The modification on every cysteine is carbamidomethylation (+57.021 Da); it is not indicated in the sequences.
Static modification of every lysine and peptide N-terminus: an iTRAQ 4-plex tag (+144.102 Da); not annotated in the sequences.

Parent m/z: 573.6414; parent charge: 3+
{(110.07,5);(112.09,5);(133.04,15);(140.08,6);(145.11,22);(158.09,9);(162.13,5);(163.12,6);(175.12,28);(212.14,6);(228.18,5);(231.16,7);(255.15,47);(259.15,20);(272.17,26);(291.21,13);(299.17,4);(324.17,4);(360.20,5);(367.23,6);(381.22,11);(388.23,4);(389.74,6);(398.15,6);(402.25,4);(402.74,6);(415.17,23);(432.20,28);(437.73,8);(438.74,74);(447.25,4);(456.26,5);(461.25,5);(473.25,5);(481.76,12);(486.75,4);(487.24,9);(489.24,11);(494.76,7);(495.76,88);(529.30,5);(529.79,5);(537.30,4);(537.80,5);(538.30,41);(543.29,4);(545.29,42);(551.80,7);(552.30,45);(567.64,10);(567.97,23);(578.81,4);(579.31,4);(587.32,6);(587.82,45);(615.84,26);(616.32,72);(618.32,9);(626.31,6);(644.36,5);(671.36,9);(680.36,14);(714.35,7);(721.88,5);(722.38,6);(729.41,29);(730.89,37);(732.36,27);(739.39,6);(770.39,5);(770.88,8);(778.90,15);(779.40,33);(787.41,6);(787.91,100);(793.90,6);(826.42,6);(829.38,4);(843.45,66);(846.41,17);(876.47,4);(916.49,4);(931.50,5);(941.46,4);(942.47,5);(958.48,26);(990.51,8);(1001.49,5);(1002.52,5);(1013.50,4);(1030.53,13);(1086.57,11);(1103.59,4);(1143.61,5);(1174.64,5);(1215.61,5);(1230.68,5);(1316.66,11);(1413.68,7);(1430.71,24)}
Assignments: 112.09 imm R-NH3 | 133.04 imm C(cam) | 145.11 intact tag | 158.09 y1-NH3 | 175.12 y1 | 231.16 a1 | 255.15 y2-NH3 | 259.15 b1 | 272.17 y2 | 299.17 internal-NLA | 360.20 b2 | 381.22 b4++ | 388.23 internal-KD | 402.25 internal-EK | 415.17 y3-NH3 | 432.20 y3 | 438.74 b5++ | 461.25 a3 | 486.75 b6-H2O++ | 487.24 b6-NH3++ | 489.24 b3 | 495.76 b6++ | 543.29 b7-H2O++ | 545.29 y4 | 552.30 b7++ | 567.64 p-H2O+++ | 567.97 p-NH3+++ | 578.81 b8-H2O++ | 579.31 b8-NH3++ | 587.82 b8++ | 615.84 y9++ | 616.32 y5 | 618.32 internal-TEKD | 644.36 b9++ | 671.36 y10-H2O++ | 680.36 y10++ | 721.88 y11-H2O++ | 722.38 y11-NH3++ | 729.41 y6 | 730.89 y11++ | 826.42 y7-NH3 | 843.45 y7 | 876.47 b5 | 958.48 y8 | 990.51 b6 | 1086.57 b7-NH3 | 1103.59 b7 | 1174.64 b8 | 1230.68 y9 | 1430.71 b10-NH3
Top candidate: NTEKDNLAICPR
Conf.: very high, 99%
Modified residues: only the fixed ones
Formula: C66[13C]6H123N21[15N]2O23S
Theoretical neutral mass: 1717.9025 Da
Precursor mass error: -0.1 ppm
Explained intensity: 67%
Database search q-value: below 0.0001
From protein: Fibronectin type III domain-containing protein 8 (Fndc8, Q9D2H8)
Precursor neutral mass: 1717.902 Da

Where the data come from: This sample is of Mus musculus origin. Experimental condition: material: sperm; itraq mix: Cmtm4 knockout and wild type. Proteolysis: trypsin. What were the spectra measured on? Q Exactive.